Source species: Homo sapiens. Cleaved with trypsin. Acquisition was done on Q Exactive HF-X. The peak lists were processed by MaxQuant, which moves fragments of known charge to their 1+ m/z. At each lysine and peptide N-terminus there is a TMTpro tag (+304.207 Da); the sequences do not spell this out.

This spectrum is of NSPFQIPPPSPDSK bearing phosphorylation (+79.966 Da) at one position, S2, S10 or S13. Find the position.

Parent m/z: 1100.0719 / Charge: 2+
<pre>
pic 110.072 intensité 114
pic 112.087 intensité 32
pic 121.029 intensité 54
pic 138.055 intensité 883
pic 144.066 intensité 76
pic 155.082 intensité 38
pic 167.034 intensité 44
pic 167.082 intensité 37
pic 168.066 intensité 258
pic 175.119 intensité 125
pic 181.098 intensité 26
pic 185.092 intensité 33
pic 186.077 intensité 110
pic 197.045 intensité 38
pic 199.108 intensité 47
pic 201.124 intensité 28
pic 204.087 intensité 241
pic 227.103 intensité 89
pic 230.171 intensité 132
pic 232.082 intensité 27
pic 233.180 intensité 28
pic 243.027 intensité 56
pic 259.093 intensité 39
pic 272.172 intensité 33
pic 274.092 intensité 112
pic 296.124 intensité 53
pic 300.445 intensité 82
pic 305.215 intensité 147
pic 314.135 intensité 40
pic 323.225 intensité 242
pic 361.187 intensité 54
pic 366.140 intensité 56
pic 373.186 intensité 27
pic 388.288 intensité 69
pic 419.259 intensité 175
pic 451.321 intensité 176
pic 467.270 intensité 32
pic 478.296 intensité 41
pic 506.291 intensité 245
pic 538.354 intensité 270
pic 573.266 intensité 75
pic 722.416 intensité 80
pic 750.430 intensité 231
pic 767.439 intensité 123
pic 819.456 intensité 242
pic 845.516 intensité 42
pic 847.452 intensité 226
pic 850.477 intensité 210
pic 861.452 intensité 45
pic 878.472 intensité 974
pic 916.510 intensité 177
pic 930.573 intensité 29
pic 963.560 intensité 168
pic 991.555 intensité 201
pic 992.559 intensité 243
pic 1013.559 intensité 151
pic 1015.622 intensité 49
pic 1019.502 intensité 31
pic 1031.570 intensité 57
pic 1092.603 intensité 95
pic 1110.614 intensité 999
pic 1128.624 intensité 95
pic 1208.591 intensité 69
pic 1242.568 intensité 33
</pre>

The signal assigned to y2 at 538.354 and y4 at 750.430 is compatible with S10 and not with S13. The signal assigned to b2 at 506.291, b5 at 878.472 and b6 at 991.555 is compatible with S10 and not with S2. The modification resides on S10; written in full, NSPFQIPPPS[Phospho]PDSK.

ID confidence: 99%
Annotation: {"167.08": "int(SP-H2O)", "185.09": "int(SP)", "305.22": "whole tag", "373.19": "int(PFQ)", "419.26": "b1", "451.32": "y1", "478.30": "a2", "506.29": "b2", "538.35": "y2", "750.43": "y4", "819.46": "y5-H3PO4", "850.48": "a5", "861.45": "b5-NH3", "878.47": "b5", "916.51": "y6-H3PO4", "963.56": "a6", "991.56": "b6", "992.56": "b6+i", "1013.56": "y7-H3PO4", "1110.61": "y8-H3PO4", "1208.59": "y8"}